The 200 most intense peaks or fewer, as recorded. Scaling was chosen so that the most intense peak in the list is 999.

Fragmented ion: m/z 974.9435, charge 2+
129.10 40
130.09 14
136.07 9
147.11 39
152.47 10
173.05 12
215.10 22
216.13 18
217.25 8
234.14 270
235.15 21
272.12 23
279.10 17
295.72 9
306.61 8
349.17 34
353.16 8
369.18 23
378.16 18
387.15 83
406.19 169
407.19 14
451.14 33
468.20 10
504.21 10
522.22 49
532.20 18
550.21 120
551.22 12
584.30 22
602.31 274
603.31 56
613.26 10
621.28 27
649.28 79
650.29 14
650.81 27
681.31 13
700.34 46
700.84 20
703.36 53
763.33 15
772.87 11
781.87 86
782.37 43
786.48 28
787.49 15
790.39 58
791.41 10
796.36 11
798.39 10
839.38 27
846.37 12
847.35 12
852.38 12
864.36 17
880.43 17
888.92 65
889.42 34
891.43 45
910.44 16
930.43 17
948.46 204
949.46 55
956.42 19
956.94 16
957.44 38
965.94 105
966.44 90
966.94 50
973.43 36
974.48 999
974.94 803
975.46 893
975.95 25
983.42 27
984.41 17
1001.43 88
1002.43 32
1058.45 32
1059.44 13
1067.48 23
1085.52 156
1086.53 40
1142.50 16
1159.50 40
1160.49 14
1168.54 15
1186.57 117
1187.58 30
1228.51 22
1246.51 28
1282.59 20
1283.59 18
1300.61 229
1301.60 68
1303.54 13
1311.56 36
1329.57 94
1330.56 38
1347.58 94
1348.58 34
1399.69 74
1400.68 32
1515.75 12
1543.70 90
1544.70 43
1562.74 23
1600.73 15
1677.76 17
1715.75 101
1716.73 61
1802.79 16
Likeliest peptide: GDVDYVNTHGTSTPVGDSK
Reliability: 99%
Mods: none
Share of listed intensity explained: 67%
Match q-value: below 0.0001
Neutral mass: 1947.872 Da
Order taken from the database: G1-D2, P14-V15
Interpreted peaks: 129.10 is y1-H2O | 130.09 is y1-NH3 | 136.07 is immonium Y | 147.11 is y1 | 173.05 is b2 | 215.10 is DV internal | 216.13 is y2-H2O | 234.14 is y2 | 235.15 is y2 M+1 | 272.12 is b3 | 279.10 is DY internal | 349.17 is y3 | 353.16 is NTH internal | 369.18 is PVGD internal | 378.16 is VDY internal | 387.15 is b4 | 406.19 is y4 | 407.19 is y4 M+1 | 522.22 is a5 | 532.20 is b5-H2O | 550.21 is b5 | 551.22 is b5 M+1 | 584.30 is y6-H2O | 602.31 is y6 | 603.31 is y6 M+1 | 621.28 is a6 | 649.28 is b6 | 650.29 is b6 M+1 | 650.81 is y13++ | 700.34 is y14++ | 700.84 is y14++ M+1 | 703.36 is y7 | 763.33 is b7 | 772.87 is y15-H2O++ | 781.87 is y15++ | 782.37 is y15++ M+1 | 790.39 is y8 | 839.38 is y16++ | 846.37 is b8-H2O | 847.35 is b8-NH3 | 864.36 is b8 | 888.92 is y17++ | 889.42 is y17++ M+1 | 891.43 is y9 | 948.46 is y10 | 949.46 is y10 M+1 | 965.94 is p-H2O++ | 966.44 is p-H2O++ M+1 | 966.94 is p-H2O++ M+2 | 973.43 is a9 | 974.94 is p++ | 983.42 is b9-H2O | 984.41 is b9-NH3 | 1001.43 is b9 | 1002.43 is b9 M+1 | 1058.45 is b10 | 1085.52 is y11 | 1086.53 is y11 M+1 | 1159.50 is b11 | 1168.54 is y12-H2O | 1186.57 is y12 | 1187.58 is y12 M+1 | 1228.51 is b12-H2O | 1246.51 is b12 | 1282.59 is y13-H2O | 1283.59 is y13-H2O M+1 | 1300.61 is y13 | 1301.60 is y13 M+1 | 1329.57 is b13-H2O | 1347.58 is b13 | 1348.58 is b13 M+1 | 1399.69 is y14 | 1400.68 is y14 M+1 | 1543.70 is b15 | 1544.70 is b15 M+1 | 1562.74 is y15 | 1600.73 is b16 | 1677.76 is y16 | 1715.75 is b17 | 1802.79 is b18

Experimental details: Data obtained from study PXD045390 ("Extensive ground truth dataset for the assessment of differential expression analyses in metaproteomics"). The proteins were cleaved with trypsin. Instrument = Orbitrap Exploris 480; fragmentation = HCD.